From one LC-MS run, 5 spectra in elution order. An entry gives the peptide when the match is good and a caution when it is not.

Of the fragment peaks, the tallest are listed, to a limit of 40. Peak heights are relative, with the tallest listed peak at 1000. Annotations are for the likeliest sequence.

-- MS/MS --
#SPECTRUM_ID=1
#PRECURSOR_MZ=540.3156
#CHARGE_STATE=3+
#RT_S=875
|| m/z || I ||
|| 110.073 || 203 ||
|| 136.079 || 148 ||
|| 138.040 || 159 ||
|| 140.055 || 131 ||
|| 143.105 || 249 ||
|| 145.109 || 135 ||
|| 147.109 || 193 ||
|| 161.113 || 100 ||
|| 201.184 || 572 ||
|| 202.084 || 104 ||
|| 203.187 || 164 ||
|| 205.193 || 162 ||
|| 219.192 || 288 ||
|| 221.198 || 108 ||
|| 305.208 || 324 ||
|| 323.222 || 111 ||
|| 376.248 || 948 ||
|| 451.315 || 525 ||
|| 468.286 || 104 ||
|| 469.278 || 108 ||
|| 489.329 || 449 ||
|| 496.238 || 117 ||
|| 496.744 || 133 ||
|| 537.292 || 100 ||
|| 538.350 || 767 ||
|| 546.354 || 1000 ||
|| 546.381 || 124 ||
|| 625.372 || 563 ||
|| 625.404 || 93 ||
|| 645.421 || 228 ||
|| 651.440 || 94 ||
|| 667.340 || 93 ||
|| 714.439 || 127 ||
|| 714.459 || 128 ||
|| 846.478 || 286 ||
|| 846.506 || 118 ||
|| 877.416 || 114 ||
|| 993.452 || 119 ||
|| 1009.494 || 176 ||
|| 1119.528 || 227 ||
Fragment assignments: 451.315 = y1 +K[iTRAQ8plex], 538.350 = y2 +S, 625.372 = y3 +S, 376.248 = b1 +[iTRAQ8plex]-A, 489.329 = b2 +I, 546.354 = b3 +G, 645.421 = b4 +V, 846.506 = b6 +SN, 714.439 = b5-H2O
Peptide: [iTRAQ8plex]-AIGVSNFSSK[iTRAQ8plex] picked at isotope +1 (0.99)
PTMs: an iTRAQ 8-plex tag on the N-terminus and an iTRAQ 8-plex tag on K10
Cleavages seen: 8 of 9
Residues the ladder does not order: S5-N6

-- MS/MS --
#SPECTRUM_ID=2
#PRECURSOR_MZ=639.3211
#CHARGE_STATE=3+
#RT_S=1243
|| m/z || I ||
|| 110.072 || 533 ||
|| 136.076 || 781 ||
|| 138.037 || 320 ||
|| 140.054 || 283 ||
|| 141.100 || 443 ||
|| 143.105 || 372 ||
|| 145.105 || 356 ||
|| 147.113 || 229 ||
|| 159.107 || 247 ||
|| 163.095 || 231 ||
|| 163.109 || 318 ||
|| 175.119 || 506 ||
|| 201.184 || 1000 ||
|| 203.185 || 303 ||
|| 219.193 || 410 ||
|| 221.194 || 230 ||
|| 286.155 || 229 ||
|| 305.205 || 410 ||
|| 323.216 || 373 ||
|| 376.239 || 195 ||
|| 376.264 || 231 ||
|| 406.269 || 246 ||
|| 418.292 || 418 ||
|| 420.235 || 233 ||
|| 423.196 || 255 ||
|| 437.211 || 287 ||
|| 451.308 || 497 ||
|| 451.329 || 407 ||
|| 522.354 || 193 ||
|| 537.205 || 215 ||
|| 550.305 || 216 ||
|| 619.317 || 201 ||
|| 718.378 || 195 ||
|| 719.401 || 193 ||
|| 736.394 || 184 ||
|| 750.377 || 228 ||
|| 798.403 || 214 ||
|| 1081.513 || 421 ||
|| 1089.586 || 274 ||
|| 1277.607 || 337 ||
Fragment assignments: 175.119 = y1 +R, 1081.513 = y9, 437.211 = b4, 736.394 = b7 +VVT, 286.155 = y2-NH3, 718.378 = b7-H2O, 798.403 = b15-H2O^2, 423.196 = internal HDAV, 110.072 = immonium H, 136.076 = immonium Y
Peptide: IHDAVVTVPAYFNDAQR (0.50)

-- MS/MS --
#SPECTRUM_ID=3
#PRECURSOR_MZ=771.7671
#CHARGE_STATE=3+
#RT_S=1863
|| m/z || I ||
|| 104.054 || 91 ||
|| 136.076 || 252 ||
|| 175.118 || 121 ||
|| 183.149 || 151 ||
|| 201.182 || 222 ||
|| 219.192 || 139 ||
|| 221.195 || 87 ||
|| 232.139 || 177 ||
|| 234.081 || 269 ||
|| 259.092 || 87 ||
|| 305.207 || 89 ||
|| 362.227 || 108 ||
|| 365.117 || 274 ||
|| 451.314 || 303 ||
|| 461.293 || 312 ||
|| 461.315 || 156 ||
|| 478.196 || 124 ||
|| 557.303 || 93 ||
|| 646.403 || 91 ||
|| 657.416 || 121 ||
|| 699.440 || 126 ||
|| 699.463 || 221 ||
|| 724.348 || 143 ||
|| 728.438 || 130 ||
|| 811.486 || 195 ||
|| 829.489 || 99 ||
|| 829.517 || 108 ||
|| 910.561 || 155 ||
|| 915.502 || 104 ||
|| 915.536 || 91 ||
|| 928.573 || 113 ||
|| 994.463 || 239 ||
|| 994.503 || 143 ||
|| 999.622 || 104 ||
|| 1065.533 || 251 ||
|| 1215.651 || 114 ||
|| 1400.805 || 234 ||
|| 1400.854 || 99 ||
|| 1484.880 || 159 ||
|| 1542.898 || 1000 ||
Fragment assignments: 175.118 = y1 +R, 699.463 = y7, 915.536 = y9 +TN[Deamidated], 1215.651 = y12 +N[Deamidated]NA, 362.227 = b1 +[iTRAQ8plex]-G, 461.315 = b2 +V, 657.416 = b4 +PV, 829.517 = b6 +AT, 928.573 = b7 +V, 999.622 = b8 +A, 811.486 = b6-H2O, 910.561 = b7-H2O
Peptide: [iTRAQ8plex]-GVPVATVAVN[Deamidated]NATN[Deamidated]AGLLAVR (0.55); or [iTRAQ8plex]-GVPVATVAVNN[Deamidated]ATN[Deamidated]AGLLAVR (0.30)
The site of the modification is ambiguous.

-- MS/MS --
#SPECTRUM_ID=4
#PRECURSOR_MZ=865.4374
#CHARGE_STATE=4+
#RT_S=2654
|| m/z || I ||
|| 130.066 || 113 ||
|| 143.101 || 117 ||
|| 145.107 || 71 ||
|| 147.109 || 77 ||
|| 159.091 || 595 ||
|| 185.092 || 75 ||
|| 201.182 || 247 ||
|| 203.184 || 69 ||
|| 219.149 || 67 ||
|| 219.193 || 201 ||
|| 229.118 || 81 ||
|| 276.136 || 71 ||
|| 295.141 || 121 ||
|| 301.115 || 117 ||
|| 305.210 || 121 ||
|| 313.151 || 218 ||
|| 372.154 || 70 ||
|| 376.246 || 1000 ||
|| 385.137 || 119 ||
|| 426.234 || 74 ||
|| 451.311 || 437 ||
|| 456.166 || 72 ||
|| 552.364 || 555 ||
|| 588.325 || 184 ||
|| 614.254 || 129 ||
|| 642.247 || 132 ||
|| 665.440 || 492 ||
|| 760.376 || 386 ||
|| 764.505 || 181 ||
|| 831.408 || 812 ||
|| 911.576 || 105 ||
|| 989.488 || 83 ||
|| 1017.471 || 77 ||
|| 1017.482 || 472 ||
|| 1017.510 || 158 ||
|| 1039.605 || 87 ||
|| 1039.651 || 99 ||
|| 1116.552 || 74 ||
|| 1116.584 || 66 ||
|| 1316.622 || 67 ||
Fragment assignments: 451.311 = y1 +K[iTRAQ8plex], 552.364 = y2 +T, 665.440 = y3 +L, 764.505 = y4 +V, 911.576 = y5 +F, 1039.651 = y7 +GA, 376.246 = b1 +[iTRAQ8plex]-A, 588.325 = b3 +PN[Deamidated], 760.376 = b5 +GD, 831.408 = b6 +A, 1017.482 = b7 +W, 1116.552 = b8 +V, 1316.622 = b10 +EA, 989.488 = a7, 229.118 = internal VE, 456.166 = internal PN[Deamidated]GDA, 642.247 = internal PN[Deamidated]GDAW, 159.091 = immonium W, 305.210 = cleaved tag
Peptide: [iTRAQ8plex]-APN[Deamidated]GDAWVEAN[Deamidated]GQQYSPSQIGAFVLTK[iTRAQ8plex] (0.75); or [iTRAQ8plex]-APN[Deamidated]GDAWVEANGQQYSPSQIGAFVLTK[iTRAQ8plex] picked at isotope +1 (0.10)
The 1 Da shift has two readings: isotope or deamidation.

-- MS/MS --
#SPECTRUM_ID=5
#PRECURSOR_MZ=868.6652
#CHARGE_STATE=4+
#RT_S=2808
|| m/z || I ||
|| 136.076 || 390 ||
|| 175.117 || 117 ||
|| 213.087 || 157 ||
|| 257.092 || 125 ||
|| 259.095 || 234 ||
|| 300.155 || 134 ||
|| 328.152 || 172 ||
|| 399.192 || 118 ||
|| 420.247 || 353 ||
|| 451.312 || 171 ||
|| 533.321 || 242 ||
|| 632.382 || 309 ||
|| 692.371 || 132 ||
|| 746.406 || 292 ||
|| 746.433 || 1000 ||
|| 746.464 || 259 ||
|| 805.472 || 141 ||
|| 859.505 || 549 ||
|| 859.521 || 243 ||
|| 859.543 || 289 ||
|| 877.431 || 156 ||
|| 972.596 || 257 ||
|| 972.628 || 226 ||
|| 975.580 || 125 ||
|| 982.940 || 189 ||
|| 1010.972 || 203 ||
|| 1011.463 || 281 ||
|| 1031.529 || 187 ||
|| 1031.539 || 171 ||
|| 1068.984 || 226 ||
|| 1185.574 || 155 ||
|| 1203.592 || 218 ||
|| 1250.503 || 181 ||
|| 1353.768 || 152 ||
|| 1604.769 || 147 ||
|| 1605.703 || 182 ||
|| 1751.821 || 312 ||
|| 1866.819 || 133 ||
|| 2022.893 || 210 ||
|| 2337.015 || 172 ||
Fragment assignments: 175.117 = y1 +R, 859.505 = y7, 1031.539 = y9 +GD, 1203.592 = y11 +GD, 1604.769 = y16, 1751.821 = y17 +F, 1866.819 = y18 +D, 1010.972 = y20^2 +GP, 420.247 = b1 +[iTRAQ8plex]-D, 533.321 = b2 +L, 632.382 = b3 +V, 746.433 = b4 +N, 859.521 = b5 +I, 972.596 = b6 +L, 1185.574 = y11-H2O, 213.087 = internal PD, 136.076 = immonium Y
Peptide: [iTRAQ8plex]-DLVNILYAEN[Deamidated]GPDFGAASDGDGDRNMILGR picked at isotope +1 (0.85); or [iTRAQ8plex]-DLVNILYAENGPDFGAASDGDGDRNMILGR picked at isotope +2 (0.05)
The 1 Da shift has two readings: isotope or deamidation.
PTMs: an iTRAQ 8-plex tag on the N-terminus and deamidation on N10
Cleavages seen: 14 of 29
Residues the ladder does not order: Y7-N10, G11-P12, G15-D19, G20-D21, G22-D23, R24-G29

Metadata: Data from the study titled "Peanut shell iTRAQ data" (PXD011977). The sample derives from Arachis hypogaea. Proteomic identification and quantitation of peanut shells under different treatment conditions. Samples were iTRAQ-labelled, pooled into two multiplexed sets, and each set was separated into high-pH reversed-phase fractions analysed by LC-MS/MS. Cleavage enzyme: trypsin. Source instrument: TripleTOF 5600.